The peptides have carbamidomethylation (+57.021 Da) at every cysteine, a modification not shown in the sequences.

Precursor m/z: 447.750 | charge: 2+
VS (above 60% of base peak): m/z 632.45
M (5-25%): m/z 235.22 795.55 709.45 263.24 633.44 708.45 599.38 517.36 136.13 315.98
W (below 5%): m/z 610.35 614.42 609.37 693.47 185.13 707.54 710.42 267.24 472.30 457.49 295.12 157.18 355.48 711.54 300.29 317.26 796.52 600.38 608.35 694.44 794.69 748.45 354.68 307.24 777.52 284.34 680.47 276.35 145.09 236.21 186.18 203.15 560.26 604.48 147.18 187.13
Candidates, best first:
  VYDTVAVK (0.80)
  VYSEVLGK (0.15)
The evidence is split between these peptides.
Assignments, taking the likeliest candidate: imm. Y at 136.13 | a2 at 235.22 | b2 at 263.24 | y3-NH3 at 300.29 | y3 at 317.26 | y5 at 517.36 | y6-H2O at 614.42 | y6 at 632.45 | y6 13C at 633.44 | y7 at 795.55 | y7 13C at 796.52

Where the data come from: Sample conditions: organism: Bdellovibrio bacteriovorus; material: cells; extract: sucrose gradient top fraction (soluble cytosolic proteins); method: LTQ Orbitrap Velos, CID, 120 min stepped gradient. Proteins were digested with trypsin. Fragmentation method: CID. Fragment m/z values are accurate only to about 0.5.